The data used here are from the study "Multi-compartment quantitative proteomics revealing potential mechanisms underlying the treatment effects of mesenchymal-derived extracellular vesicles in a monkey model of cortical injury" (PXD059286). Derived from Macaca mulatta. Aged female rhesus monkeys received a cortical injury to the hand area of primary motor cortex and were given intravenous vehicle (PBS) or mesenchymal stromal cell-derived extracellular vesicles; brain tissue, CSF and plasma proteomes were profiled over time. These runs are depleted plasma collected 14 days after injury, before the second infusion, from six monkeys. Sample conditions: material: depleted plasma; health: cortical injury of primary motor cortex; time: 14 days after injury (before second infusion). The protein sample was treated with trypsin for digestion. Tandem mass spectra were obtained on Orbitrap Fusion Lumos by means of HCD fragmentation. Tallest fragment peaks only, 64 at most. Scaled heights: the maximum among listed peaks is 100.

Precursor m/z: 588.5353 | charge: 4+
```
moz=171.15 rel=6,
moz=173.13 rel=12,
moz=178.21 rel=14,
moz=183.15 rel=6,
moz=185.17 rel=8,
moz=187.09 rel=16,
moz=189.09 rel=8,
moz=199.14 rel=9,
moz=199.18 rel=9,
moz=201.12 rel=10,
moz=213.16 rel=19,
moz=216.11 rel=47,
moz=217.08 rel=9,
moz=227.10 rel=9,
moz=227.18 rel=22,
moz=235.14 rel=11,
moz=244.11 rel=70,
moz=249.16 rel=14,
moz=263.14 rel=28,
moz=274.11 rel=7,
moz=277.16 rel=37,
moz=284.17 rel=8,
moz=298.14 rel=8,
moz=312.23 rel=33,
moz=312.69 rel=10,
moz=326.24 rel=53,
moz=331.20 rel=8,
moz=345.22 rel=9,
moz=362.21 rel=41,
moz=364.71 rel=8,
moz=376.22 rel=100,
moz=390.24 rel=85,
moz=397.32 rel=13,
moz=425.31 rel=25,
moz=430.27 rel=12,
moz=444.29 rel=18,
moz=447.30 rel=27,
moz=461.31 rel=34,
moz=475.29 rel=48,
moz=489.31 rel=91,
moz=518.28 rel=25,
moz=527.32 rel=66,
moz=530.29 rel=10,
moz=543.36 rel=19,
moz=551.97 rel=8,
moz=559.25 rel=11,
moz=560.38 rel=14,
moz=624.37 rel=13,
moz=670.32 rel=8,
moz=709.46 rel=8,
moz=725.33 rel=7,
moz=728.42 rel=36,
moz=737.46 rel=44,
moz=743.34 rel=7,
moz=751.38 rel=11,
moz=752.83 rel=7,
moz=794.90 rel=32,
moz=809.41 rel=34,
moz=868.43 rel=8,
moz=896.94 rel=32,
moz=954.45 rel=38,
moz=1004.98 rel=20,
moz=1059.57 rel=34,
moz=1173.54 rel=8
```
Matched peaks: {"216.11": "a2", "244.11": "b2", "274.11": "TDG internal", "489.31": "y4", "559.25": "b5", "670.32": "y17^3+", "751.38": "y12^2+", "794.90": "y13^2+", "868.43": "y14^2+", "896.94": "y15^2+", "954.45": "y16^2+", "1004.98": "y17^2+", "1173.54": "y9"}
Best match: GWVTDGFSSLKDYW[+31.9898]STVKDK (80%)
Measured neutral mass: 2350.112 Da